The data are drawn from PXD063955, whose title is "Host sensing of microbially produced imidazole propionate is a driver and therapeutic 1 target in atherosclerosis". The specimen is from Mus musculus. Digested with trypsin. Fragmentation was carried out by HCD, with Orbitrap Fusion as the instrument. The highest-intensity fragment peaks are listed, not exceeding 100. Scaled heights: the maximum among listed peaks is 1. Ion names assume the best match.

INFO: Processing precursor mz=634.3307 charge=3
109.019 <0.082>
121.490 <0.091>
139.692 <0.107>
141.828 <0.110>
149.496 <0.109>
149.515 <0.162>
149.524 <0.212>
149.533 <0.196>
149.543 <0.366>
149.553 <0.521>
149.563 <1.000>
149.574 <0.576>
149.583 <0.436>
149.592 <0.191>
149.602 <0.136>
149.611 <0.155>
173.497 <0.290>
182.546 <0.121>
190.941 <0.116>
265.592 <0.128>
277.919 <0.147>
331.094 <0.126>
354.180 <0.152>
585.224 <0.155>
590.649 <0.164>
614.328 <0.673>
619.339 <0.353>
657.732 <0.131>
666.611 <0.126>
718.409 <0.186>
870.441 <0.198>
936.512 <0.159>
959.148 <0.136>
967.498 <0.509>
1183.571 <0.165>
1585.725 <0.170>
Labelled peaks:
614.33	y6
870.44	y9 +GAQ
967.50	y10 +P
1183.57	y12 +ES
619.34	b3 +[+304.2071]-EQG
718.41	b4 +V
354.18	internal-PGAQ
First choice: [+304.2071]-EQGVESPGAQPASSPR (0.90)
Modified residues: a TMTpro tag on the N-terminus
Formula: C73[13C]7H130N22[15N]2O29
Calculated mass: 1899.9611 Da
Protein: Alpha-taxilin (Txlna, Q6PAM1)
Taxon: Mus musculus
Precursor neutral mass: 1899.970 Da